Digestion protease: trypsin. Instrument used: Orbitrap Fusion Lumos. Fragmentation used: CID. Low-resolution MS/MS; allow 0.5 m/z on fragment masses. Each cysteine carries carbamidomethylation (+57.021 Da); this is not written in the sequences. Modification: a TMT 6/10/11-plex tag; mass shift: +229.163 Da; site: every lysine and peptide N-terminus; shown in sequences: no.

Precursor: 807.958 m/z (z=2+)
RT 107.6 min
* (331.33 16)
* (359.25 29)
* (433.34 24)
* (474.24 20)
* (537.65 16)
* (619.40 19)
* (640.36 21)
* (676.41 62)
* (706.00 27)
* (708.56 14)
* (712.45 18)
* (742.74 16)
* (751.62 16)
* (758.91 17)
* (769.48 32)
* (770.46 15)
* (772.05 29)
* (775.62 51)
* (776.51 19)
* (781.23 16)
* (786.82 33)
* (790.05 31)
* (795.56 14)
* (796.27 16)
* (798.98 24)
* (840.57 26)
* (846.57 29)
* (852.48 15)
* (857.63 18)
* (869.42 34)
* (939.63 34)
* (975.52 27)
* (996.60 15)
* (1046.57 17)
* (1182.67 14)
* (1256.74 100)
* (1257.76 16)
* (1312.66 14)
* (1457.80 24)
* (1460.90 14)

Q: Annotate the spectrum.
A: 433.34 = y2 +GK | 619.40 = y4 +GE | 676.41 = y5 +G | 775.62 = y6 +V | 846.57 = y7 +A | 975.52 = y8 +E | 1046.57 = y9 +A | 1256.74 = y11 +PL | 359.25 = b1 +E | 640.36 = b4 +PLA | 769.48 = b5 +E | 840.57 = b6 +A | 939.63 = b7 +V | 996.60 = b8 +G | 1182.67 = b10 +GE | 331.33 = a1 | 798.98 = precursor-H2O++ | 770.46 = b5 13C | 776.51 = y6 13C | 1257.76 = y11 13C

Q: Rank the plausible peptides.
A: EPLAEAVGGEGK
Assignment confidence: 99%

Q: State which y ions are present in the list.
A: y2, y4, y5, y6, y7, y8, y9 and y11.

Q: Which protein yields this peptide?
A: PHD finger protein 3 (Phf3, B2RQG2), residues 1673 to 1684.

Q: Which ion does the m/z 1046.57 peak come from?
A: The signal at m/z 1046.57 is annotated y9: the last 9 residues (AEAVGGEGK), charge 1+.